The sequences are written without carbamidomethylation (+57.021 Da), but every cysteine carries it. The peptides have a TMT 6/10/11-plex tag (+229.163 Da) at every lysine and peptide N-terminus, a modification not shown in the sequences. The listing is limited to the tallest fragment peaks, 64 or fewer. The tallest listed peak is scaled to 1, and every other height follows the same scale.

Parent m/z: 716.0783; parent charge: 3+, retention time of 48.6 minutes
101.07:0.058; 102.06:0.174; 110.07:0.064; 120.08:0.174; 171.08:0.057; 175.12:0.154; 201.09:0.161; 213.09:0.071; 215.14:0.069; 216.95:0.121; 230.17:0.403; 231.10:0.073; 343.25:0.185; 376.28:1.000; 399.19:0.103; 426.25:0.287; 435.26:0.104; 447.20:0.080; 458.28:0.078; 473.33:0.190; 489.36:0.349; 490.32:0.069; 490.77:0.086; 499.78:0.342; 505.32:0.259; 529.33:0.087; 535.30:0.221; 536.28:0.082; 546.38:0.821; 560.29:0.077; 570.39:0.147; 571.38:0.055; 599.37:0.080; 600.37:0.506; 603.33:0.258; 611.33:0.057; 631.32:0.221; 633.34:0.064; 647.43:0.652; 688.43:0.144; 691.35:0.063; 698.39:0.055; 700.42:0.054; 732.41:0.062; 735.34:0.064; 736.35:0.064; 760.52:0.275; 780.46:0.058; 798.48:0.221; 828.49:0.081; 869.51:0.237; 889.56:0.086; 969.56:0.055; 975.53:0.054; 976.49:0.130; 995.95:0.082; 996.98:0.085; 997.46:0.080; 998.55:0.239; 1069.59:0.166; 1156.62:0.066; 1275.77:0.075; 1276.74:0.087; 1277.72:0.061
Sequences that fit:
1. IWAPTAEASTELTGLK (prob. 0.99)
Modifications: only the fixed ones
Molecular formula: C92[13C]8H162N20[15N]2O29
Cleavages seen: 14 of 15
Protein: DDB1- and CUL4-associated factor 8 (Dcaf8, Q5U2M6)
Residues: 498-513
Observed mass: 2145.213 Da
Residues the ladder does not order: P4-T5
Labelled peaks:
- E immonium, 102.06
- int(AE), 201.09
- int(TE-H2O), 213.09
- int(LT), 215.14
- cleaved tag, 230.17
- int(TE), 231.10
- b(1), 343.25
- y(1), 376.28
- int(PTAE), 399.19
- y(2), 489.36
- b(2), 529.33
- y(3), 546.38
- b(3), 600.37
- y(4), 647.43
- y(5), 760.52
- b(5)-H2O, 780.46
- b(5), 798.48
- b(6), 869.51
- y(6), 889.56
- b(7), 998.55
- b(8), 1069.59
- b(9), 1156.62
- y(10), 1277.72

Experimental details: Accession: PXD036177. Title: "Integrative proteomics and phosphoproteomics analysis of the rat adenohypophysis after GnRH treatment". The sample derives from Rattus norvegicus. Sample details: material: adenohypophysis; multiplexed conditions: negative control and GnRH (gonadorelin) treated. Peptides were produced with trypsin as the protease. Spectra were acquired by HCD fragmentation; the instrument was Q Exactive HF.